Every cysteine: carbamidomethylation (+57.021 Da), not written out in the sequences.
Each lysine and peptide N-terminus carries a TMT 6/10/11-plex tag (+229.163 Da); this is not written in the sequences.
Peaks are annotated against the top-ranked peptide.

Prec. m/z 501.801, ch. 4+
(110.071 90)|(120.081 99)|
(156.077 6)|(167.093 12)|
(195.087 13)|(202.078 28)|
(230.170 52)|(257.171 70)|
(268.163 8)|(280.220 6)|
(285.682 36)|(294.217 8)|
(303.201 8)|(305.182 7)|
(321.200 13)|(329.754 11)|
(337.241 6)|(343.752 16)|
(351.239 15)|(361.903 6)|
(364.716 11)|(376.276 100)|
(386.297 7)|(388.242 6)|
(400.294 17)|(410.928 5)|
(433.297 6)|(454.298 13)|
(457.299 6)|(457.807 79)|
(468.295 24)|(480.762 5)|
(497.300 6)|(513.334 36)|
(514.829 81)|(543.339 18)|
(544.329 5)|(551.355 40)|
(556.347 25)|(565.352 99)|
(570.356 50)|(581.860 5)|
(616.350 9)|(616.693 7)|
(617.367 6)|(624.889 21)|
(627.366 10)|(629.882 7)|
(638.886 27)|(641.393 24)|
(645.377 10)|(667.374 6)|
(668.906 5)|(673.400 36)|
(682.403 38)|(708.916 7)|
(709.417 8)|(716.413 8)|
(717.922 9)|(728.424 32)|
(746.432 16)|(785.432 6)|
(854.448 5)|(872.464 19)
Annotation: 110.071 [imm(H)], 120.081 [imm(F)], 167.093 [int. GH-28], 195.087 [int. GH], 230.170 [whole tag], 257.171 [y2^2+], 285.682 [y3^2+], 294.217 [b1^2+], 321.200 [y4^2+], 343.752 [b2^2+], 364.716 [y5^2+], 376.276 [y1], 400.294 [b3^2+], 457.807 [b4^2+], 497.300 [p-18^4+], 513.334 [y2], 514.829 [b5^2+], 556.347 [b6-18^2+], 565.352 [b6^2+], 570.356 [y3], 629.882 [b7-18^2+], 638.886 [b7^2+], 641.393 [y4], 673.400 [b8-18^2+], 682.403 [b8^2+], 708.916 [b9-18^2+], 709.417 [b9-18^2+ iso1], 717.922 [b9^2+], 728.424 [y5], 746.432 [b10^2+]
Best hit: KVIDNTFSAGHK (99%)
Mods: only the fixed ones; Intensity explained: 76%; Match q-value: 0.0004; Neutral mass: 2003.175 Da; Termini: one end was not made by the enzyme; Order not shown by the fragments: none

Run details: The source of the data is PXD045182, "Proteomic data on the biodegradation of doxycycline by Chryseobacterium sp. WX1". The biological material was derived from Chryseobacterium sp. P567. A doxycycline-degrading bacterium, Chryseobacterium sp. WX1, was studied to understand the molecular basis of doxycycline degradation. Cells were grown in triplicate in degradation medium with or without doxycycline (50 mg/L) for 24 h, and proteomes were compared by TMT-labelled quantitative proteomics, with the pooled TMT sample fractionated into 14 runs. Protein digestion was performed with trypsin. Measured on Orbitrap Exploris 480 (HCD).